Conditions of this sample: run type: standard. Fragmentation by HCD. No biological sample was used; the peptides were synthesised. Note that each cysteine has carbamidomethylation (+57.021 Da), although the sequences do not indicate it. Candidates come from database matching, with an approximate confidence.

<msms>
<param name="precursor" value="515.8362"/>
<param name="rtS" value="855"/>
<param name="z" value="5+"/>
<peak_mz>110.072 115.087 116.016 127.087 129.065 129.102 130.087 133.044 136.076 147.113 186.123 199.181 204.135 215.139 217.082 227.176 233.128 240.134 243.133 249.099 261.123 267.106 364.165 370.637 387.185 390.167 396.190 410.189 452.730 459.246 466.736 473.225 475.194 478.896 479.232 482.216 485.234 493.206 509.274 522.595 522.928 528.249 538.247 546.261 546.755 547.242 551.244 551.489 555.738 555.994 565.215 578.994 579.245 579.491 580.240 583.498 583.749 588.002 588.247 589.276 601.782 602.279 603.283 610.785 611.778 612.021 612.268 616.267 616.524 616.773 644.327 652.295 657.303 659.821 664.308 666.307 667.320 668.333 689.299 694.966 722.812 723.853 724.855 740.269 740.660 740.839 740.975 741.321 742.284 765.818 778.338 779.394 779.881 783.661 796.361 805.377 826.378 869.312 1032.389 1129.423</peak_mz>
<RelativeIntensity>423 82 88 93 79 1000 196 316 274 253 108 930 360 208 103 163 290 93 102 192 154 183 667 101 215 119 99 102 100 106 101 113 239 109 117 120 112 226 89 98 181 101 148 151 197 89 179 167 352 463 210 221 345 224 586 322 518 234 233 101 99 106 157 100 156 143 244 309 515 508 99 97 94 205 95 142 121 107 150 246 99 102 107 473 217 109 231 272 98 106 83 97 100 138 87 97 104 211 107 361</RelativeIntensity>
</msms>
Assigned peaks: 147.113 y_1 +K; 204.135 y_2 +G; 364.165 y_3 +C; 493.206 y_4 +E; 580.240 y_5 +S; 740.269 y_6 +C; 370.637 y_6(2+); 869.312 y_7 +E; 1032.389 y_8 +Y; 1129.423 y_9 +P; 565.215 y_9(2+); 765.818 y_13(2+); 694.966 y_17(3+); 740.660 y_18(3+) +H; 783.661 y_19(3+) +E; 227.176 b_2 +LI; 659.821 b_11(2+); 723.853 b_12(2+) +K; 129.102 y_1-H2O; 130.087 y_1-NH3; 186.123 y_2-H2O; 475.194 y_4-H2O; 199.181 a_2; 390.167 internal PYE; 110.072 H immonium; 133.044 C(cam) immonium; 136.076 Y immonium
Ranked matches:
1) LIEHQRMHSGEKPYECSECGK - almost certain
Mods: only the fixed ones
Molecular formula: C106H167N33O36S3
Theoretical neutral mass: 2574.1414 Da
Mass error: +1.3 ppm
Measured neutral mass: 2574.145 Da